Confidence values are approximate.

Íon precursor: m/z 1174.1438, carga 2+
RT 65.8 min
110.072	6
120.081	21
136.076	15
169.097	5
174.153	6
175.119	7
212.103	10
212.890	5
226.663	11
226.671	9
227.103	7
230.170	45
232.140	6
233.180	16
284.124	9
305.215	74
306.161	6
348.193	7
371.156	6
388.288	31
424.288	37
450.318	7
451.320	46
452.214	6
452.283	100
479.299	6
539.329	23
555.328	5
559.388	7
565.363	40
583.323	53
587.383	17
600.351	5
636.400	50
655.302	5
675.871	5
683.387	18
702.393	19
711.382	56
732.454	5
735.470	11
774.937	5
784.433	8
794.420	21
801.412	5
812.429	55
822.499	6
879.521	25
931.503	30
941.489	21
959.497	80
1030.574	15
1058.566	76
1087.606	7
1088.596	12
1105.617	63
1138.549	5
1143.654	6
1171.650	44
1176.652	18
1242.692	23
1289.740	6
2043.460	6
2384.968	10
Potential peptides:
1. (tmtpro)-FMQTFVLAPEGSVANK(tmtpro) (prob. 99%)
Modified residues: a TMTpro tag on the N-terminus and a TMTpro tag on K16; Formula: C95[13C]14H173N21[15N]4O29S; Calculated monoisotopic mass: 2346.2903 Da; Precursor error: -7.3 ppm; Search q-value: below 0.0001; Taxon: Homo sapiens; Measured neutral mass: 2346.273 Da; Order not shown by the fragments: P9-E10
Peak assignments: 120.081 [imm. F], 169.097 [int. AP], 227.103 [int. PE], 284.124 [int. PEG], 305.215 [tag ion], 348.193 [int. TFV], 371.156 [int. PEGS], 424.288 [a1], 451.320 [y1], 452.283 [b1], 555.328 [a2], 565.363 [y2], 583.323 [b2], 636.400 [y3], 683.387 [a3], 711.382 [b3], 735.470 [y4], 784.433 [a4], 794.420 [b4-H2O], 812.429 [b4], 822.499 [y5], 879.521 [y6], 931.503 [a5], 941.489 [b5-H2O], 959.497 [b5], 1030.574 [a6], 1058.566 [b6], 1087.606 [y8-H2O], 1088.596 [y8-NH3], 1105.617 [y8], 1143.654 [a7], 1171.650 [b7], 1176.652 [y9], 1242.692 [b8], 1289.740 [y10]

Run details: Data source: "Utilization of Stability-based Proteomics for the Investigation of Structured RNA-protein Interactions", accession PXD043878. The sample comes from Homo sapiens. Experimental condition: strain: LNCaP; material: nuclear lysate. The digest was prepared with trypsin. Setup: Orbitrap Exploris 480, HCD.